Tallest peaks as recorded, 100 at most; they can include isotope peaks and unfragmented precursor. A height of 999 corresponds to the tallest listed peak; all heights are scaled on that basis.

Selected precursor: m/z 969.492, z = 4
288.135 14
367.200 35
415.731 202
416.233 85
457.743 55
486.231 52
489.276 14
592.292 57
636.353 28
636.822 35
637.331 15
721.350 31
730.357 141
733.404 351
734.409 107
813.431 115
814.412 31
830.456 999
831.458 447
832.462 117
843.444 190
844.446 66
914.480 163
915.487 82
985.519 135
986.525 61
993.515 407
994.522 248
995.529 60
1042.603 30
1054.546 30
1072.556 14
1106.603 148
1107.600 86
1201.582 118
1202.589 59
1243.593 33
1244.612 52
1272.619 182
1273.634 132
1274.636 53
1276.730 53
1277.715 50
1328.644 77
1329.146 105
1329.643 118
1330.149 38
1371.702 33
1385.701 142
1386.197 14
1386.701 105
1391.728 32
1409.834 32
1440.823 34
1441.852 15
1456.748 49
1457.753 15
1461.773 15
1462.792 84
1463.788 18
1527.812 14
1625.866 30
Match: VRDDMLLAASEALAAQVTEEHYANGLIYPPFSNIR
Reliability: 99%
Also possible: none
Mods: none
Chemical formula: C172H268N46O54S
Share of listed intensity explained: 91%
Cleavages seen: 20 of 34
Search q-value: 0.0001
From protein: NADP-dependent malic enzyme 2 (NADP-ME2, Q9LYG3)
Residues: 508-542
Organism: Arabidopsis thaliana
Measured neutral mass: 3873.939 Da
Order not fixed by the main ion series: V1-D4, M5-L6, Q16-Y22, A23-N24, S32-R35
Labelled peaks:
367.200 y6²⁺
415.731 y7²⁺
416.233 y7²⁺ isotope
457.743 b8²⁺
486.231 b4
489.276 y4
592.292 b11-H2O²⁺
636.353 y5
636.822 b12²⁺
730.357 b6
733.404 y6
734.409 y6 isotope
813.431 y7-NH3
830.456 y7
831.458 y7 isotope
832.462 y7 2nd isotope
843.444 b7
844.446 b7 isotope
914.480 b8
915.487 b8 isotope
985.519 b9
986.525 b9 isotope
993.515 y8
994.522 y8 isotope
995.529 y8 2nd isotope
1054.546 b10-H2O
1072.556 b10
1106.603 y9
1107.600 y9 isotope
1201.582 b11
1202.589 b11 isotope
1272.619 b12
1273.634 b12 isotope
1274.636 b12 2nd isotope
1276.730 y11
1328.644 b25²⁺
1329.146 b25²⁺ isotope
1329.643 b25²⁺ 2nd isotope
1330.149 b25²⁺ 3rd isotope
1385.701 b13
1386.701 b13 isotope
1456.748 b14
1457.753 b14 isotope
1461.773 y13
1527.812 b15

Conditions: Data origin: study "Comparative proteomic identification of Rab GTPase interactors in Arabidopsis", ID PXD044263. Biological source: Arabidopsis thaliana. The study sought candidate interactors of post-Golgi Rab GTPases in Arabidopsis roots. GFP-tagged RAB-A5c, RAB-A2a and RAB-G3f were pulled down with anti-GFP beads from crosslinked microsomes, with untagged wild-type Col-0 plants as control, about three replicates per line. Interactor lists were ranked by comparing the proteomes. Proteins were digested with trypsin. The mass spectrometer was Q Exactive.